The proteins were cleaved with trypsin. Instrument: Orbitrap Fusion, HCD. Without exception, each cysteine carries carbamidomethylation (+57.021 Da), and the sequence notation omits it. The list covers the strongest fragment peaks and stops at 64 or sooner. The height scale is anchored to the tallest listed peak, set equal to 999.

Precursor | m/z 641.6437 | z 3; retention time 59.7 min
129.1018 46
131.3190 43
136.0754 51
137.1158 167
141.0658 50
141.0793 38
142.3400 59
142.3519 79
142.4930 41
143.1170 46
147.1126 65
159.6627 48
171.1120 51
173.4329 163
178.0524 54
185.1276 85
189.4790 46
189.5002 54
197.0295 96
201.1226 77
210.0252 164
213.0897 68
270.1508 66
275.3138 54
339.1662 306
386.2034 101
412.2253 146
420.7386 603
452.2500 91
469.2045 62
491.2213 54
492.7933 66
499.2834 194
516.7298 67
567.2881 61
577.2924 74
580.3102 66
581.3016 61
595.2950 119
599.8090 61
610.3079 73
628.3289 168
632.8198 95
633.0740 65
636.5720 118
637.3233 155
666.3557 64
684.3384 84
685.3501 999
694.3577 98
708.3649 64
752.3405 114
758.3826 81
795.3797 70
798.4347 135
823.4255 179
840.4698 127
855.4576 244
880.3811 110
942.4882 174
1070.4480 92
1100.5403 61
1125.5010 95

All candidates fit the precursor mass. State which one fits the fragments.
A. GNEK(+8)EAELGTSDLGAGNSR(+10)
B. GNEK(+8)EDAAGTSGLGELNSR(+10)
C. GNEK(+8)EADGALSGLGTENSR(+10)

Choose B, GNEK(+8)EDAAGTSGLGELNSR(+10). Ion matches (b and y): 2 for A, 11 for B and 4 for C.

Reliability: near certain
Interpreted peaks:
y(1)	185.1276
y(3)	386.2034
b(10)²⁺	491.2213
y(4)	499.2834
y(12)-H2O²⁺	577.2924
y(5)	628.3289
y(6)	685.3501
y(7)	798.4347
y(8)	855.4576
b(9)	880.3811
y(9)	942.4882
b(12)	1125.5010